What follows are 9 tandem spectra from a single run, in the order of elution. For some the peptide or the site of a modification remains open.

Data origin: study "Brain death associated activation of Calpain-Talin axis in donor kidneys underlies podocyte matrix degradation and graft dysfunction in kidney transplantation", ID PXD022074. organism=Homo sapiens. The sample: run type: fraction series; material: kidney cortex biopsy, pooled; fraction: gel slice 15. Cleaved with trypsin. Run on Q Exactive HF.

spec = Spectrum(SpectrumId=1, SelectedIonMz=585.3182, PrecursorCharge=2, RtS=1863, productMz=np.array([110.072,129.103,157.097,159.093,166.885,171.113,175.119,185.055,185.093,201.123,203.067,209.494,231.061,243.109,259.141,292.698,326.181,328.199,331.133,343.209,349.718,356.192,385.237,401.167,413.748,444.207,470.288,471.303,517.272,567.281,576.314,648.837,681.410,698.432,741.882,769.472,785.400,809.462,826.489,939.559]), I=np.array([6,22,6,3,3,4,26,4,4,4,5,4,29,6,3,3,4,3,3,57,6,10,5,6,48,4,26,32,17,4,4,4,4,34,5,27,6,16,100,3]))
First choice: DDIGANLKPAR (firm, 99%)
Chemical formula: C49H84N16O17
Matched intensity: 81%
Cleavages seen: 8 of 10
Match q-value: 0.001
From protein: Bifunctional epoxide hydrolase 2 (EPHX2, P34913)
Residues: 184-194
Protein's organism: Homo sapiens
Order not fixed by the main ion series: P9-A10
Peak assignments: y8 (826.489); y3 (343.209); y8 2+ (413.748); y6 (698.432); y4 (471.303); b2 (231.061); y7 (769.472); y1 (175.119); y9 2+ (470.288); y8-NH3 (809.462); internal IGAN (356.192); b4 (401.167); internal GAN (243.109); y6 2+ (349.718); a2 (203.067); y7 2+ (385.237); y3-NH3 (326.181); p-H2O 2+ (576.314); y6-NH3 (681.410); internal IG (171.113); y5 2+ (292.698)

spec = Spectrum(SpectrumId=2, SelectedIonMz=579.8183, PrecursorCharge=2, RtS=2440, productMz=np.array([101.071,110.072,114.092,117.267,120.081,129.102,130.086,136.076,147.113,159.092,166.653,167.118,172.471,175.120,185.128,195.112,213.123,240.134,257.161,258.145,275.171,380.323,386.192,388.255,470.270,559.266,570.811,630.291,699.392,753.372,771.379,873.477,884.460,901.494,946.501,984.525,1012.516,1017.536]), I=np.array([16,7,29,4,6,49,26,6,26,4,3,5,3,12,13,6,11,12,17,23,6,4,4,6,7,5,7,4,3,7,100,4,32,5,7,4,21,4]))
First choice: (ac)-VATRWDIQK (good, 85%); else something else (speculative, 15%)
Chemical formula: C52H83N15O15
Matched intensity: 84%
Cleavages seen: 6 of 8
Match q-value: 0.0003
Order not fixed by the main ion series: T3-R4, W5-D6
Peak assignments: b6 (771.379); y1-H2O (129.102); b7 (884.460); a1 (114.092); y1 (147.113); y1-NH3 (130.086); y2-NH3 (258.145); b8 (1012.516); y2-H2O (257.161); immonium Q (101.071); a2 (185.128); b2 (213.123); p-H2O 2+ (570.811); y7 (946.501); b6-H2O (753.372); b4 (470.270); y3 (388.255); y2 (275.171); b2-H2O (195.112); immonium W (159.092); b6 2+ (386.192); a8 (984.525); y8 (1017.536)

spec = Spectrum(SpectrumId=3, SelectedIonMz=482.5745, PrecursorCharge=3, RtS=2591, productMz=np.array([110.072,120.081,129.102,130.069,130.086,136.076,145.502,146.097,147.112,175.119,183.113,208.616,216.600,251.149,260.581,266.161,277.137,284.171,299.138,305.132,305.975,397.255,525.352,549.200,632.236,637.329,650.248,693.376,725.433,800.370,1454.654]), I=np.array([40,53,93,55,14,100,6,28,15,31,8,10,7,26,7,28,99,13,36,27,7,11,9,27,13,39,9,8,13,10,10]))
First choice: (+26)-FMEDTAAEKLHK (good, 90%)
Matched intensity: 61%
Cleavages seen: 8 of 11
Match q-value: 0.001
From protein: Aminoacylase-1 (ACY1, Q03154)
Residues: 210-221
Protein's organism: Homo sapiens
Order not fixed by the main ion series: F1-M2, E3-D4, A7-E8
Peak assignments: a2 (277.137); y1-H2O (129.102); immonium F (120.081); immonium H (110.072); a1 (146.097); y2-H2O (266.161); b4 (549.200); b2 (305.132); internal LH (251.149); y1 (147.112); y1-NH3 (130.086); b5-H2O (632.236); y6 (725.433); y2 (284.171); y3 (397.255); b5 (650.248); y4 (525.352)

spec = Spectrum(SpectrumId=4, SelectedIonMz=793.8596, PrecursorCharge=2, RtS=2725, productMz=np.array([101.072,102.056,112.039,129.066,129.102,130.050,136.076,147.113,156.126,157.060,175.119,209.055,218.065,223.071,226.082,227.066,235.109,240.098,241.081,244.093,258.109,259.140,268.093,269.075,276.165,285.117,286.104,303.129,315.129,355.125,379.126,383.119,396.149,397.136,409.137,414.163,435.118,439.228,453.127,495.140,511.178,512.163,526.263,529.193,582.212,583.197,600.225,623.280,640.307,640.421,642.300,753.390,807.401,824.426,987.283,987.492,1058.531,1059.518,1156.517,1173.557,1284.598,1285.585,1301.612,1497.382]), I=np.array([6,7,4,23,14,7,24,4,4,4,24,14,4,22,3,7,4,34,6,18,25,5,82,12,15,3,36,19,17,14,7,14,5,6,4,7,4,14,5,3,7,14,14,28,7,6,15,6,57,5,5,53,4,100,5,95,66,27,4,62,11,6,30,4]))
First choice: not identified

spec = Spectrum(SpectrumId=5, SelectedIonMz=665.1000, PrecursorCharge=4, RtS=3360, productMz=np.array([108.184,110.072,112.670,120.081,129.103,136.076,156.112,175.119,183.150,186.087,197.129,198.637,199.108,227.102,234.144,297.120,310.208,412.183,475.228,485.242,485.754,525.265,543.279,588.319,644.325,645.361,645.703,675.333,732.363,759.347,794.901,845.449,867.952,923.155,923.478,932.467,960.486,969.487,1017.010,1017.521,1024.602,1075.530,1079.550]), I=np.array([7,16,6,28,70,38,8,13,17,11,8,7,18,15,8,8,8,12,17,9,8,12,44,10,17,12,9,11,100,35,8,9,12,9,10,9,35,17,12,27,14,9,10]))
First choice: VPEAN(deam)ILGQIGHGYKYAIGSLNEGR (tentative, 40%); else VPEANILGQIGHGYKYAIGSLNEGR picked at isotope +1 (speculative, 35%); else VPEANILGQ(deam)IGHGYKYAIGSLNEGR (speculative, 10%); else something else (speculative, 15%)
From protein: Short/branched chain specific acyl-CoA dehydrogenase, mitochondrial (ACADSB, P45954)
Residues: 270-294
Protein's organism: Homo sapiens
Peak assignments (first sequence): y7 (732.363); immonium Y (136.076); y18 2+ (960.486); y4 (475.228); immonium H (110.072); y1 (175.119); y16 2+ (867.952); y6 (675.333); b9 (923.478); y10 (1079.550); y5 (588.319); y8 (845.449); b2 (197.129)

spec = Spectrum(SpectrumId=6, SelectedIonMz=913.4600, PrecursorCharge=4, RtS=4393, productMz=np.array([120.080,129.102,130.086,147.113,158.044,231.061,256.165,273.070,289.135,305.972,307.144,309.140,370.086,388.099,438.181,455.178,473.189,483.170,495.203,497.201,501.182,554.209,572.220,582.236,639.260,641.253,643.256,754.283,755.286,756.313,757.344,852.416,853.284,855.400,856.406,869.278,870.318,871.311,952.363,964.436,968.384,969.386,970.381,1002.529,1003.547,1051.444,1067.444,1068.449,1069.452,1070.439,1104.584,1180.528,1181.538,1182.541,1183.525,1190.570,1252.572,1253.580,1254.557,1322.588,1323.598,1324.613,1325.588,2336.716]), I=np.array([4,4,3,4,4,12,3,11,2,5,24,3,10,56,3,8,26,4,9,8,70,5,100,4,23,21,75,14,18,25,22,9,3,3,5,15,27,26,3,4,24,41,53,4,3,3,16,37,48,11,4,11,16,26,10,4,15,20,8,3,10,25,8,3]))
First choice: KNDNLLKALQLNELTMDDDTAVLVIDN(deam)GSGMC(cam)K picked at isotope +1 (tentative, 55%); else something else (tentative, 45%)
Peak assignments: y2 (307.144); y6 (639.260); y7 M+1 (755.286); y7 (754.283); y4 (495.203); y1 (147.113); y1-H2O (129.102); y5 (582.236); y1-NH3 (130.086); y3 (438.181)

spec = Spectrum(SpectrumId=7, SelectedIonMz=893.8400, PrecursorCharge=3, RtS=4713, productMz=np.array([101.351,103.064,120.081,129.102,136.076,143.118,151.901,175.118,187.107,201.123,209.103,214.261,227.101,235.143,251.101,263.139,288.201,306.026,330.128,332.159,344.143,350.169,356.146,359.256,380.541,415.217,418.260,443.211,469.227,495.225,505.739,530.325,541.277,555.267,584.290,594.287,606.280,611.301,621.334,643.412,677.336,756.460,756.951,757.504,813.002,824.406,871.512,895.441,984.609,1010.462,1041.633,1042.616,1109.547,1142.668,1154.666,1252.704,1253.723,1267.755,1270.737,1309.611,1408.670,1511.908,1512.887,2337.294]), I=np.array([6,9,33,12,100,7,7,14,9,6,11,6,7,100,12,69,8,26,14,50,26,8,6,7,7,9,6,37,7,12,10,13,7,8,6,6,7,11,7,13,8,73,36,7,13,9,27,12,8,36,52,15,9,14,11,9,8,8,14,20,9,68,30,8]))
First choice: YVYSVLDDVIPEEILGKITLATVK picked at isotope +1 (tentative, 60%); else something else (tentative, 40%)
Peak assignments: immonium Y (136.076); a2 (235.143); y14 2+ (756.460); b2 (263.139); y14 (1511.908); y12 2+ (643.412); y15 2+ (813.002); b4-H2O (495.225); y1-H2O (129.102); internal SVLD (415.217); internal PEE (356.146); y4-NH3 2+ (201.123); b5-H2O (594.287)

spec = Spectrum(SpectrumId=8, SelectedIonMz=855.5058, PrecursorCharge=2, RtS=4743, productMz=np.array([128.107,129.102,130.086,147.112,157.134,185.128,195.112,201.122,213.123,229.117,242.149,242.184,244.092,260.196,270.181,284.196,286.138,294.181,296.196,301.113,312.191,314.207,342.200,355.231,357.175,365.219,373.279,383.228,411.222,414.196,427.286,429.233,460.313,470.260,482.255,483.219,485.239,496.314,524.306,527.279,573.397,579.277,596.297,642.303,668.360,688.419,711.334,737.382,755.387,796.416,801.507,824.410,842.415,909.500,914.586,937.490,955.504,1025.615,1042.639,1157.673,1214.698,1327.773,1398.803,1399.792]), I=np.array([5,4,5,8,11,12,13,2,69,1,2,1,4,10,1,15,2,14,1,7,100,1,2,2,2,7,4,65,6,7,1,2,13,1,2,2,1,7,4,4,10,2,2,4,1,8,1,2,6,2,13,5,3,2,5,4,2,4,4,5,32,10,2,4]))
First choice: (ac)-IGVAIGDQILDLSIIK (good, 85%); else something else (speculative, 15%)
Chemical formula: C78H136N18O24
Matched intensity: 88%
Cleavages seen: 14 of 15
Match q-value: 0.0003
From protein: Fumarylacetoacetase (FAH, P16930)
Residues: 32-47
Protein's organism: Homo sapiens
Order not fixed by the main ion series: I1-G2
Peak assignments: b3 (312.191); b2 (213.123); b4 (383.228); y11 (1214.698); a3 (284.196); b3-H2O (294.181); y7 (801.507); y4 (460.313); b2-H2O (195.112); a2 (185.128); y5 (573.397); y2 (260.196); y12 (1327.773); y6 (688.419); y1 (147.112); internal IGDQ (414.196); b5 (496.314); b4-H2O (365.219); internal GDQ (301.113); y8 (914.586); a1 (128.107); y10 (1157.673); y1-NH3 (130.086); y9-NH3 (1025.615); y3 (373.279); y9 (1042.639); internal DQ (244.092); y1-H2O (129.102); internal DQI (357.175); y13 (1398.803); a4 (355.231); b9 (909.500); internal LDLS (429.233); internal LS (201.122); internal IGD (286.138); b8 (796.416); internal ILD (342.200); internal QI (242.149); internal DQIL (470.260); internal LSI (314.207); b7 (668.360); internal LSI-H2O (296.196); y2-H2O (242.184); internal LD (229.117)

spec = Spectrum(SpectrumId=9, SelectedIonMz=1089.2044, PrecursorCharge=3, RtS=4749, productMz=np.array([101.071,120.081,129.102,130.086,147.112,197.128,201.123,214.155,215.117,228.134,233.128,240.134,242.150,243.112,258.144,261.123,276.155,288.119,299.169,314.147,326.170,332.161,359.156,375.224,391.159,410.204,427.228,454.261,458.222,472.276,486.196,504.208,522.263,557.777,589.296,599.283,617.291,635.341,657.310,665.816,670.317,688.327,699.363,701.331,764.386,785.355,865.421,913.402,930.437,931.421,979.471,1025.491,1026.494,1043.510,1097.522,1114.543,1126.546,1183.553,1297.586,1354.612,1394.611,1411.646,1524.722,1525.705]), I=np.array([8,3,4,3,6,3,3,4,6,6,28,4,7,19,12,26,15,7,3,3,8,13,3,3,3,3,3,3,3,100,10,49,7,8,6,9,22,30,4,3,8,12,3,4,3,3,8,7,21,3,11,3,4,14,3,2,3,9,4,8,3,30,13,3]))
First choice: (ac)-AFAGDIANQLATDAVQILGGNGFNTEYPVEK (fair, 65%); else something else (speculative, 35%)
Peak assignments: y4 (472.276); b5 (504.208); y5 (635.341); y13 (1411.646); a2 (233.128); b2 (261.123); b6 (617.291); b9 (930.437); b2-H2O (243.112); y2 (276.155); b10 (1043.510); b3 (332.161); y14 (1524.722); b7 (688.327); y2-H2O (258.144); y8 (979.471); b5-H2O (486.196); y10 (1183.553); b6-H2O (599.283); y12 (1354.612); internal PVE (326.170); y7 (865.421); immonium Q (101.071); b7-H2O (670.317); internal ATD (288.119); internal QL (242.150); b9-NH3 (913.402); a6 (589.296); internal VQ (228.134); y1 (147.112); y11 (1297.586); b10-NH3 (1026.494); y1-H2O (129.102); internal QL-CO (214.155); b11-NH3 (1097.522); internal IANQ (427.228); internal PV (197.128); internal ATDA (359.156); b3-H2O (314.147); immonium F (120.081); y6 (764.386); y4-H2O (454.261); y1-NH3 (130.086); y13-NH3 (1394.611); internal IAN (299.169); y3 (375.224); b8-NH3 (785.355); internal FAGD (391.159); b10-H2O (1025.491); y9 (1126.546); b11 (1114.543)